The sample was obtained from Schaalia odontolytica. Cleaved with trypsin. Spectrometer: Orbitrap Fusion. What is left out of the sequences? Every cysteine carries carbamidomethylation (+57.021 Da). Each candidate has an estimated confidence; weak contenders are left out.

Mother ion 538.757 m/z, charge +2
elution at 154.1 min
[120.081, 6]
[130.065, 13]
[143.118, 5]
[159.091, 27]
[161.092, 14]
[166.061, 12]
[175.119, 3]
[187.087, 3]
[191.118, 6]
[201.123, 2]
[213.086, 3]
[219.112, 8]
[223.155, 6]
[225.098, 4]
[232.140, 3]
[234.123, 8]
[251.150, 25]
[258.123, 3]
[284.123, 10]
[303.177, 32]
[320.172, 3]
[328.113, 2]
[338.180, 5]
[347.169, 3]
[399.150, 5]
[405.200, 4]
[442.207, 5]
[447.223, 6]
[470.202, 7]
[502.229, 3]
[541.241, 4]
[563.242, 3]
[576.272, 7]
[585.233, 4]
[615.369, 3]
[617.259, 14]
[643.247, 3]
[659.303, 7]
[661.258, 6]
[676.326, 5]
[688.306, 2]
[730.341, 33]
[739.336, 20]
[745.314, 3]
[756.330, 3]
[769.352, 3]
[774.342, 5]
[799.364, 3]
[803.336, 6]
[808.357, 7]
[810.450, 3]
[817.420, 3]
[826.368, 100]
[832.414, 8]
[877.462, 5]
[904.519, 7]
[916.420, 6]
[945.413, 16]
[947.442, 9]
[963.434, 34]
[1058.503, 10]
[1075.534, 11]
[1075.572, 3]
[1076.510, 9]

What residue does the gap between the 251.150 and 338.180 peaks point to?
The observed gap, 87.030, agrees with the residue mass of serine (S), 87.032.

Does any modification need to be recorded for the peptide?
No modifications to list.

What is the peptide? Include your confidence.
1. IHSYTGDQR: confident

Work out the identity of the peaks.
175.119 → y1
303.177 → y2
576.272 → y5
739.336 → y6
826.368 → y7
963.434 → y8
251.150 → b2
338.180 → b3
774.342 → b7
808.357 → y7-H2O
945.413 → y8-H2O
320.172 → b3-H2O
756.330 → b7-H2O
223.155 → a2
1076.510 → precursor
225.098 → internal-HS